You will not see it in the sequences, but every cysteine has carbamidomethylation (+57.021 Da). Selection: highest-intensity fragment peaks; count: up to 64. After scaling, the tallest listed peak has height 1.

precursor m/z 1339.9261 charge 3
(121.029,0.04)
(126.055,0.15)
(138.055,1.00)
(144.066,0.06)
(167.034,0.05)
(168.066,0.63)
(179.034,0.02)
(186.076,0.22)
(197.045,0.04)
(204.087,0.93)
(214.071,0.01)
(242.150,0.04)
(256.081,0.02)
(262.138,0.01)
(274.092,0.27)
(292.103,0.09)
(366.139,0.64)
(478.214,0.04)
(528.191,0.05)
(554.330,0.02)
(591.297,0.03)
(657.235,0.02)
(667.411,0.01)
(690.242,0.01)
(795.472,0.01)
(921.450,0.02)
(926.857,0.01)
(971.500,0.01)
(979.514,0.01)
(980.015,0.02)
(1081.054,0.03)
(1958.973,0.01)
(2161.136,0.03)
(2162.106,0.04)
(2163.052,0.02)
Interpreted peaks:
y2 +DK 262.14
y4 +SE 478.21
y5 +L 591.30
y9 921.45
b2 +LQ 242.15
b5 +LQA 554.33
b6 +L 667.41
b7 +Q 795.47
ox HexNAc fragment 138.06
ox HexNAc fragment 144.07
ox HexNAc-2H2O 168.07
ox HexNAc-H2O 186.08
ox HexNAc 204.09
ox NeuAc-H2O 274.09
ox NeuAc 292.10
ox HexHexNAc 366.14
ox Hex2HexNAc 528.19
ox HexHexNAcNeuAc 657.24
Y0++ 979.51
Y1++ 1081.05
Y0++ 13C 980.02
Putative peptide: LQLQALQQNGSSVLSEDK carrying about 2060 Da of N-glycan of unsettled composition
ID confidence: 0.90
Precursor neutral mass: 4016.756 Da

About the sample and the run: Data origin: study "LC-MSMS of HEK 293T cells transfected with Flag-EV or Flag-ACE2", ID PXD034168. The specimen is from Homo sapiens. The sample: strain: HEK293T; material: cell lysate; genotype: Flag-ACE2 overexpression; treatment: bait: Flag-ACE2; extract: anti-FLAG M2 immunoprecipitation, whole gel lane. The digesting enzyme was trypsin. MS instrument: Q Exactive HF | fragmentation: HCD.